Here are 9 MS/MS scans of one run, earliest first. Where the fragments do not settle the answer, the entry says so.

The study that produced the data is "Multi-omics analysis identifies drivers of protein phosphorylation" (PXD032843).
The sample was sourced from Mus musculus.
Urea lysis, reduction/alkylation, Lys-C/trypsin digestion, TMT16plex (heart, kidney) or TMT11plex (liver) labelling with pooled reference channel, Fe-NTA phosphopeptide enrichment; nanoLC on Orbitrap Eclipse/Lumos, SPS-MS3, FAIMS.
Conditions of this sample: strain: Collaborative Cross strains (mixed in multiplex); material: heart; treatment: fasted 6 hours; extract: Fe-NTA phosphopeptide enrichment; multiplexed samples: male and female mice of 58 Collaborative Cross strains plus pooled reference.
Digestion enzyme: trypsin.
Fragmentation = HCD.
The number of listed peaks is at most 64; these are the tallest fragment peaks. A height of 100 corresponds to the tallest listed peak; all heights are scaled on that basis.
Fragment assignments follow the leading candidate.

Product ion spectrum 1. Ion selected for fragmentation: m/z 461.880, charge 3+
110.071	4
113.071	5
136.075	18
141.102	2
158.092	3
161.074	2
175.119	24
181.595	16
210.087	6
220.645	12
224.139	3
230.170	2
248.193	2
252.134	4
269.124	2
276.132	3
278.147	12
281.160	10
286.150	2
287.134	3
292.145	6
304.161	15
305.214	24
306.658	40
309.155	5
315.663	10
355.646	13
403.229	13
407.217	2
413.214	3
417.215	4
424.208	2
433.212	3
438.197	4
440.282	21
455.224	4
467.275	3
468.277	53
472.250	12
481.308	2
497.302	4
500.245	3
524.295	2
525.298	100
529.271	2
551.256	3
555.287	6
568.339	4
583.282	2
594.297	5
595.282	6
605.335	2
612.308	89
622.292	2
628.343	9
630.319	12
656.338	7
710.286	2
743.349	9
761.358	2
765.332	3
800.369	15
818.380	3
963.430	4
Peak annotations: 525.298 is b(2), 468.277 is b(1), 305.214 is whole tag, 175.119 is y(1), 440.282 is a(1), 136.075 is imm(Y), 304.161 is y(2), 403.229 is y(3), 355.646 is y(6)-H2O++, 472.250 is y(4)-H3PO4, 630.319 is y(6)-H3PO4, 315.663 is y(6)-H3PO4++, 628.343 is a(3), 656.338 is b(3), 497.302 is a(2), 158.092 is y(1)-NH3, 287.134 is y(2)-NH3, 818.380 is y(8)-H3PO4, 761.358 is y(7)-H3PO4, 286.150 is y(2)-H2O, 710.286 is y(6)-H2O
Ranking:
#1 [TMTpro]-YGMGTS[Phospho]VER	strong, 95%
Source protein: Pyruvate dehydrogenase E1 component subunit alpha, somatic form, mitochondrial (Pdha1, P35486)
Observed mass: 1382.618 Da
Residues the ladder does not order: G4-S6

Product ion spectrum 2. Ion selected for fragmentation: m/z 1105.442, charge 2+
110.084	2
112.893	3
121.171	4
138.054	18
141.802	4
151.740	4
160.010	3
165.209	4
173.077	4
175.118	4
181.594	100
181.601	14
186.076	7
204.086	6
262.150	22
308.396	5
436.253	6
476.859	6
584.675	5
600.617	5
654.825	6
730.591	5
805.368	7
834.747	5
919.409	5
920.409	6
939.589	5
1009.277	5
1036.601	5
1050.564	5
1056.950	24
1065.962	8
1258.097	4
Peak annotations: 262.150 is y(2), 805.368 is y(7), 436.253 is b(1), 919.409 is y(8), 175.118 is y(1)
Ranking:
#1 [TMTpro]-MEEEGS[Phospho]EDNGLEEDSR	strong, 90%
Observed mass: 2208.869 Da
Residues the ladder does not order: E2-D8, G10-D14

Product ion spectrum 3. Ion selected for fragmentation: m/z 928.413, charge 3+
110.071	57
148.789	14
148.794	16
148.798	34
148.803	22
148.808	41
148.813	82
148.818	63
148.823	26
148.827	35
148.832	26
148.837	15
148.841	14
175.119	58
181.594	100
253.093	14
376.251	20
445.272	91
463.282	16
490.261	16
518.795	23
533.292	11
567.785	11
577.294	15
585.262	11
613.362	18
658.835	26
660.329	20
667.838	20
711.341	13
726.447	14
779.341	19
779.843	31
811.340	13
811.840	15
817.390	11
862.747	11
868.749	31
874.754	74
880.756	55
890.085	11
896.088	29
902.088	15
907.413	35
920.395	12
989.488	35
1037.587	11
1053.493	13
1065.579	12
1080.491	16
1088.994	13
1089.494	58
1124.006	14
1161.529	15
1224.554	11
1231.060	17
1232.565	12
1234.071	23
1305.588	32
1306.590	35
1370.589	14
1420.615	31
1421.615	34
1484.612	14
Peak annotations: 445.272 is b(2)-H3PO4, 175.119 is y(1), 110.071 is imm(H), 989.488 is y(9)-CH4SO, 1306.590 is y(13)-CH4SO 13C, 1421.615 is y(14)-CH4SO 13C, 1305.588 is y(13)-CH4SO, 779.843 is y(15)-CH4SO++ 13C, 1420.615 is y(14)-CH4SO, 658.835 is b(11)-H3PO4++, 376.251 is b(1), 660.329 is y(6)-CH4SO, 779.341 is y(15)-CH4SO++, 613.362 is b(4)-H3PO4, 490.261 is y(4), 811.840 is y(15)++ 13C, 1161.529 is y(11)-CH4SO, 577.294 is y(5), 1484.612 is y(14), 726.447 is b(5)-H3PO4, 711.341 is b(4), 1053.493 is y(9), 811.340 is y(15)++
Ranking:
#1 [TMTpro]-AS[Phospho]PALGSGHHDGSGDSLEM[Oxidation]SSLDR	very strong, 99%
Observed mass: 2782.217 Da
Residues the ladder does not order: S2-A4, L5-H9, D11-D15, S16-M19, S21-D23

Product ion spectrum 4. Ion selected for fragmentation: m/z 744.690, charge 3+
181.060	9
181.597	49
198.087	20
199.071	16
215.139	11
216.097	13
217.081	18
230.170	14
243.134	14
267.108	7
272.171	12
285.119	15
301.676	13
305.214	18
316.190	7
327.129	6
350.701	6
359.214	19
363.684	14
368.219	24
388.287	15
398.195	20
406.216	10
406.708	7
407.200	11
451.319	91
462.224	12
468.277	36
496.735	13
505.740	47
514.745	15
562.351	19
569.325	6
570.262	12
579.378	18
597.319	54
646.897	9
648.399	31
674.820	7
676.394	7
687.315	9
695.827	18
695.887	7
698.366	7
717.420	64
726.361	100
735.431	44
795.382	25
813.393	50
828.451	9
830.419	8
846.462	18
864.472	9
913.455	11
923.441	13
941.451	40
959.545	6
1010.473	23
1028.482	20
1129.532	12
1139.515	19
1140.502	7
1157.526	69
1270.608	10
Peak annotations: 726.361 is b(3), 451.319 is y(1), 1157.526 is b(7), 597.319 is b(2), 813.393 is b(4), 735.431 is y(4)-H3PO4, 941.451 is b(5), 468.277 is b(1), 648.399 is y(3)-H3PO4, 795.382 is b(4)-H2O, 368.219 is y(4)-H3PO4++, 1010.473 is b(6)-H2O, 1028.482 is b(6), 198.087 is internal SQ-H2O, 562.351 is y(2)-NH3, 1139.515 is b(7)-H2O, 305.214 is whole tag, 579.378 is y(2), 217.081 is internal ES, 199.071 is internal ES-H2O, 243.134 is internal EL, 923.441 is b(5)-H2O, 216.097 is internal SQ, 1129.532 is a(7), 215.139 is internal EL-CO, 913.455 is a(5), 1270.608 is b(8), 864.472 is y(5)-H3PO4, 698.366 is a(3), 1140.502 is b(7)-NH3, 569.325 is a(2)
Ranking:
#1 [TMTpro]-YEESQSELESS[Phospho]QK[TMTpro]	strong, 90%
#2 [TMTpro]-YEESQSELES[Phospho]SQK[TMTpro]	very weak, 5%
Observed mass: 2231.048 Da
Residues the ladder does not order: E9-S11

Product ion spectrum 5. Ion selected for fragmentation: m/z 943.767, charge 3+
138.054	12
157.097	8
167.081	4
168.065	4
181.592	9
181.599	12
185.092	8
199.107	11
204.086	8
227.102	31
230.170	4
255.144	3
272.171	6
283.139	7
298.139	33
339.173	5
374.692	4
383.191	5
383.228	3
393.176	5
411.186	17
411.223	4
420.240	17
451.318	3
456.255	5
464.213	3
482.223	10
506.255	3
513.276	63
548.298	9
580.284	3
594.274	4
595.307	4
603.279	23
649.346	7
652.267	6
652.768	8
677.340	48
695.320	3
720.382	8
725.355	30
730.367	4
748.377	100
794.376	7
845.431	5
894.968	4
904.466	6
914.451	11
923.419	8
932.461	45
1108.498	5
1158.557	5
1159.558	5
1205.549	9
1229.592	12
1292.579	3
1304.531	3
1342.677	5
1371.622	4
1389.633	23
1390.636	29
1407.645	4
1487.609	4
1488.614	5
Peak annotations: 748.377 is b(4), 513.276 is y(5), 677.340 is b(3), 932.461 is b(6), 298.139 is internal EAP, 227.102 is internal PE, 725.355 is y(7), 1390.636 is y(14)-H3PO4 13C, 603.279 is y(12)-H3PO4++, 1389.633 is y(14)-H3PO4, 420.240 is b(1), 411.186 is internal PSPE, 1229.592 is b(9), 914.451 is b(6)-H2O, 199.107 is internal PE-CO, 482.223 is internal PSPEA, 548.298 is b(2), 720.382 is a(4), 923.419 is y(9)-H3PO4, 157.097 is internal PS-CO, 652.768 is y(12)++ 13C, 185.092 is internal PS, 649.346 is a(3), 794.376 is y(8)-H3PO4, 283.139 is internal PGQ, 272.171 is y(2), 904.466 is a(6), 652.267 is y(12)++, 1342.677 is b(10), 1159.558 is b(8) 13C, 1108.498 is y(11)-H3PO4, 1158.557 is b(8), 1488.614 is y(14) 13C, 456.255 is y(4), 845.431 is b(5), 595.307 is internal PSPEAL, 730.367 is b(4)-H2O, 411.223 is internal PEAL, 167.081 is internal PS-H2O, 1487.609 is y(14), 255.144 is y(2)-NH3, 695.320 is y(14)-H3PO4++, 1292.579 is y(13)-H3PO4
Ranking:
#1 [TMTpro]-DQEAPSPEALPSPGQES[Phospho]PDGPSPR	very strong, 99%
Source protein: Striated muscle-specific serine/threonine-protein kinase (Speg, Q62407)
Observed mass: 2828.279 Da
Residues the ladder does not order: P7-E8, P11-S12, P13-S17, P18-D19, P21-S22, P23-R24

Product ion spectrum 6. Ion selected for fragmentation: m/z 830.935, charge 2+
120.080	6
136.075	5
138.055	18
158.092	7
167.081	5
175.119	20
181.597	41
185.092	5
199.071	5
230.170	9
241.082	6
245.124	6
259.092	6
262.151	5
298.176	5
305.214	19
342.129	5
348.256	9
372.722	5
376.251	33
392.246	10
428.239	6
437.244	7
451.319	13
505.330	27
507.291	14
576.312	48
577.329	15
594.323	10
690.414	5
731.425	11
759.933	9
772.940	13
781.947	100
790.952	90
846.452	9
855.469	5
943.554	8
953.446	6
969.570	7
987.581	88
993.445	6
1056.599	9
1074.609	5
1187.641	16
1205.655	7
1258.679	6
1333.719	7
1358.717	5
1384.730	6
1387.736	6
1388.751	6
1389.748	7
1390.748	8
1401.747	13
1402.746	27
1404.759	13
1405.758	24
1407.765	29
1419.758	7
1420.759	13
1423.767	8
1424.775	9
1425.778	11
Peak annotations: 781.947 is precursor-H3PO4++, 987.581 is y(9), 576.312 is b(3)-H3PO4, 376.251 is b(1), 175.119 is y(1), 305.214 is whole tag, 1187.641 is y(11)-H3PO4, 577.329 is y(5), 507.291 is b(2), 594.323 is y(11)-H3PO4++, 348.256 is a(1), 1056.599 is y(10)-H3PO4, 969.570 is y(9)-H2O, 158.092 is y(1)-NH3, 245.124 is y(2)-NH3, 953.446 is b(6)-H2O, 690.414 is y(6), 262.151 is y(2), 298.176 is internal PVT
Ranking:
#1 [TMTpro]-AMS[Phospho]PVTITTISR	very strong, 99%
Source protein: Filamin-A-interacting protein 1 (Filip1, Q9CS72)
Observed mass: 1659.855 Da
Residues the ladder does not order: P4-T6, T8-I10

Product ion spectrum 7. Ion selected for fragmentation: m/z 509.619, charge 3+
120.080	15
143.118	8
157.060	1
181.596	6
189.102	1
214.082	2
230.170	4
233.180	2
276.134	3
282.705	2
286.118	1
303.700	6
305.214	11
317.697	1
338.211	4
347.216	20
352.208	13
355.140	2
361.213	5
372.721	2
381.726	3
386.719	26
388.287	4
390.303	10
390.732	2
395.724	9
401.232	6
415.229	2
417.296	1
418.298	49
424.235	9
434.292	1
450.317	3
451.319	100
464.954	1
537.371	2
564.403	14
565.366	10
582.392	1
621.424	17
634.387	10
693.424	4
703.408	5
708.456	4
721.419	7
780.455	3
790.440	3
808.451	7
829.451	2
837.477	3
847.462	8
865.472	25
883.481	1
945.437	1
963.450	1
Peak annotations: 451.319 is y(1), 418.298 is b(1), 865.472 is b(6)-H3PO4, 621.424 is y(3), 120.080 is imm(F), 564.403 is y(2), 305.214 is whole tag, 565.366 is b(2), 390.303 is a(1), 634.387 is b(3)-H3PO4, 721.419 is b(4)-H3PO4, 808.451 is b(5)-H3PO4, 708.456 is y(4), 282.705 is y(2)++, 537.371 is a(2), 434.292 is y(1)-NH3, 963.450 is b(6), 945.437 is b(6)-H2O
Ranking:
#1 [TMTpro]-LFS[Phospho]SSGLK[TMTpro]	strong, 95%
Source protein: A-kinase anchor protein 12 (Akap12, Q9WTQ5)
Observed mass: 1525.835 Da
Residues the ladder does not order: S3-S4

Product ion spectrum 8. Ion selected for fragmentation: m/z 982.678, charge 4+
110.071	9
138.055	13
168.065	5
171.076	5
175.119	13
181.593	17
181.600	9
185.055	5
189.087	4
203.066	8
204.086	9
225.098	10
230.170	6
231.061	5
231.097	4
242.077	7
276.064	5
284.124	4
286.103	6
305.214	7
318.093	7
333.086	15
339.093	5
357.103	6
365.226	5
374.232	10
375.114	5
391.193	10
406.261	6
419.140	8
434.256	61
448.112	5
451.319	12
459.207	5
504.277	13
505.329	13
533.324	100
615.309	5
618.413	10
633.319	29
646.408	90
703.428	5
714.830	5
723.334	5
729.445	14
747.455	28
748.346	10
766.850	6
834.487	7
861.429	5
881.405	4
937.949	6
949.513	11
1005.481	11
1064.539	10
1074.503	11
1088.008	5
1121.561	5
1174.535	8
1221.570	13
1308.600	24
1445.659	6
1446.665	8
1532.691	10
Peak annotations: 533.324 is b(2), 646.408 is b(3), 434.256 is b(1), 633.319 is y(5), 747.455 is b(4), 1308.600 is y(12)-H3PO4, 333.086 is internal DC[Carbamidomethyl]G, 729.445 is b(4)-H2O, 175.119 is y(1), 1221.570 is y(11)-H3PO4, 504.277 is y(4), 505.329 is a(2), 1005.481 is y(9), 949.513 is b(6), 1074.503 is y(10)-H3PO4, 618.413 is a(3), 1532.691 is y(14)-H3PO4, 748.346 is y(6), 1064.539 is b(7), 391.193 is y(3), 225.098 is internal SH, 110.071 is imm(H), 1446.665 is y(13)-H3PO4 13C, 203.066 is internal SD, 419.140 is internal TSDD, 305.214 is whole tag, 318.093 is internal SDD, 834.487 is b(5), 406.261 is a(1), 1445.659 is y(13)-H3PO4, 766.850 is y(14)-H3PO4++, 1088.008 is y(20)-H3PO4++, 861.429 is y(7), 459.207 is internal TELD, 615.309 is y(5)-H2O, 375.114 is internal SDDG, 1121.561 is b(8), 276.064 is internal DC[Carbamidomethyl], 723.334 is y(13)-H3PO4++, 448.112 is internal DC[Carbamidomethyl]GD, 185.055 is internal SD-H2O, 231.061 is internal DD, 171.076 is internal TS-H2O, 231.097 is internal TE, 189.087 is internal TS
Ranking:
#1 [TMTpro]-EVITSDDGSDC[Carbamidomethyl]GDATELDISHSFS[Phospho]GSLDELSER	strong, 95%
Observed mass: 3926.683 Da
Residues the ladder does not order: S9-S24, G25-S26, S31-E32

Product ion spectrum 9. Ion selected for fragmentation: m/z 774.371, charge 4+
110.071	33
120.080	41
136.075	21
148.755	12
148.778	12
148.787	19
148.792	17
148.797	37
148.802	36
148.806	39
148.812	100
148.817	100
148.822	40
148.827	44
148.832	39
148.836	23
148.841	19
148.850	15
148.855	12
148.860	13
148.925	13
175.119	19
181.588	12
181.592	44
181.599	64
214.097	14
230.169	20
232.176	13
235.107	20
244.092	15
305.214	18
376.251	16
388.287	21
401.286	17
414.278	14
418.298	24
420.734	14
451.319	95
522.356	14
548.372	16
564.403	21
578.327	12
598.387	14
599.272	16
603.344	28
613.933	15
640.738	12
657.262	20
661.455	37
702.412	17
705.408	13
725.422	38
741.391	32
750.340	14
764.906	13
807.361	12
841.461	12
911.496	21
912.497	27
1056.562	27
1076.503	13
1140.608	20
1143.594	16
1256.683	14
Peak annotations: 120.080 is imm(F), 110.071 is imm(H), 603.344 is y(5), 1056.562 is y(9), 657.262 is b(8)++, 175.119 is y(1), 305.214 is whole tag, 702.412 is y(6), 401.286 is y(3), 1143.594 is y(10), 750.340 is b(10)-H3PO4++, 1256.683 is y(11), 414.278 is a(1)
Ranking:
#1 [TMTpro]-HTS[Phospho]TEEEDFHLQLSPEQVSDLLR	weak, 40%
#2 [TMTpro]-HT[Phospho]STEEEDFHLQLSPEQVSDLLR	very weak, 30%
#3 [TMTpro]-HTST[Phospho]EEEDFHLQLSPEQVSDLLR	very weak, 15%
Source protein: [Pyruvate dehydrogenase [acetyl-transferring]]-phosphatase 2, mitochondrial (Pdp2, Q504M2)
Observed mass: 3093.455 Da